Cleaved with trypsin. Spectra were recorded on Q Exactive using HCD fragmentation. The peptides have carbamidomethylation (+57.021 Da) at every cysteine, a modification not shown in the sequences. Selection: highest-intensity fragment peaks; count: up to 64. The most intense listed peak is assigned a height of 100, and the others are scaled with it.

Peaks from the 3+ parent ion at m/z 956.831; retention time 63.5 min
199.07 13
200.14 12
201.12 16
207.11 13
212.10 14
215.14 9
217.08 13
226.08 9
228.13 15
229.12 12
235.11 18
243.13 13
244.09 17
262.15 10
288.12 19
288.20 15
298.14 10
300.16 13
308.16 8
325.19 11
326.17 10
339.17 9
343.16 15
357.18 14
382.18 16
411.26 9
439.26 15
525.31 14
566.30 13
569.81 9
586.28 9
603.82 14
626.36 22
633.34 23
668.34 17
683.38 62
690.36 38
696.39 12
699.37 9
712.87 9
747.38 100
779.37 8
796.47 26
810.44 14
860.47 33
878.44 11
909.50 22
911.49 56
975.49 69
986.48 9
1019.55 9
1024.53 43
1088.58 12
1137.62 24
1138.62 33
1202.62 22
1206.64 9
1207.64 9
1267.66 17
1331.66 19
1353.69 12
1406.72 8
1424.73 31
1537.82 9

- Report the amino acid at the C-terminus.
  That is arginine (R).

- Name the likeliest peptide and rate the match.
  {"(pyro)-QTILKENVDLSEAIENIDIGGPTM(ox)IR": "99%"}

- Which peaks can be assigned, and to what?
  288.20,y2
633.34,y5
690.36,y6
747.38,y7
860.47,y8
975.49,y9
1088.58,y10
1202.62,y11
1331.66,y12
326.17,b3
439.26,b4
696.39,b6
810.44,b7
909.50,b8
1024.53,b9
1137.62,b10
1353.69,b12
1424.73,b13
712.87,b13 2+
1537.82,b14
626.36,y6-CH4SO
683.38,y7-CH4SO
796.47,y8-CH4SO
911.49,y9-CH4SO
1138.62,y11-CH4SO
1267.66,y12-CH4SO
308.16,b3-H2O
1206.64,b11-H2O
603.82,b11-H2O 2+
668.34,b12-H2O 2+
1406.72,b13-H2O
411.26,a4
199.07,SE-H2O internal
200.14,NI-CO internal
201.12,LS internal
212.10,GGP internal
215.14,TI internal
217.08,SE internal
226.08,EN-H2O internal
228.13,NI internal
229.12,DL internal
243.13,IE internal
244.09,EN internal
288.12,SEA internal
325.19,IGGP internal
339.17,IEN-H2O internal
343.16,ENV internal
357.18,IEN internal
1207.64,b11-H2O M+1